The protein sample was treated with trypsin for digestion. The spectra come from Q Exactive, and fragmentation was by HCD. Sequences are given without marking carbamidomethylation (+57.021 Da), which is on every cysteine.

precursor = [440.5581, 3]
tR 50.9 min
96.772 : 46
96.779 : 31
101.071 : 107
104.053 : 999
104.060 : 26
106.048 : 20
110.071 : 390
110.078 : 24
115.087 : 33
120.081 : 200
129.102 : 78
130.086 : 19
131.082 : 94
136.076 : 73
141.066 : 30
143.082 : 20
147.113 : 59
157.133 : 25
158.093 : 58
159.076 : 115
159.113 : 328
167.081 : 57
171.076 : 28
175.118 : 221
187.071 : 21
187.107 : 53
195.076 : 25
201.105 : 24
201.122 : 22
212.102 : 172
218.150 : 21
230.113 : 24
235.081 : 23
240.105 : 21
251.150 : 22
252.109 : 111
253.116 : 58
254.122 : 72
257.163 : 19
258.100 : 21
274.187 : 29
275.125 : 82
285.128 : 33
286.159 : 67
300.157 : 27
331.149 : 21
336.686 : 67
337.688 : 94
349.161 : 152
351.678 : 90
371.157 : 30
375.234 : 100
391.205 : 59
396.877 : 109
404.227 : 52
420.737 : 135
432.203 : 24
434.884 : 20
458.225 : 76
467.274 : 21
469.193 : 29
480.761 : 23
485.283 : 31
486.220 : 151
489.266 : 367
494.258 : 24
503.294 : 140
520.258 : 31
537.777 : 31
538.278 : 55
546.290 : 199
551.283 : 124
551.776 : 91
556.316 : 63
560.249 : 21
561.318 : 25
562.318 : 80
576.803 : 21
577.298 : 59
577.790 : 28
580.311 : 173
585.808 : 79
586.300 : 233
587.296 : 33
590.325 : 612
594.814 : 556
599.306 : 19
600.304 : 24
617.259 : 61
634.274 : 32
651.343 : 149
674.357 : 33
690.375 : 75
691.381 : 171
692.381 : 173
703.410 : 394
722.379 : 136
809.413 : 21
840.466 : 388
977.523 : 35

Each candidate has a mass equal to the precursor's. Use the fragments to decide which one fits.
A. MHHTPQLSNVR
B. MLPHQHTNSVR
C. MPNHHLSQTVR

C (MPNHHLSQTVR). Number of matched b and y ions: 3 for A, 4 for B and 13 for C.

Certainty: 99%
Peak identities: y1 = 175.118, y2 = 274.187, y3 = 375.234, y4 = 503.294, y5 = 590.325, y6 = 703.410, y7 = 840.466, y7^2 = 420.737, y8 = 977.523, y8^2 = 489.266, y9^2 = 546.290, y10^2 = 594.814, y10^3 = 396.877, b5 = 617.259, y1-17 = 158.093, y2-17 = 257.163, y4-18 = 485.283, y9-17^2 = 537.777, y10-18^2 = 585.808, y10-17^2 = 586.300, a2 = 201.105, parent-17^3 = 434.884, int LS = 201.122, int PN = 212.102, int QT = 230.113, int HL = 251.150, int NH = 252.109, int HH = 275.125, int PNH = 349.161, int PNHH = 486.220, int PNHHL = 599.306, Q immonium = 101.071, M immonium = 104.053, H immonium = 110.071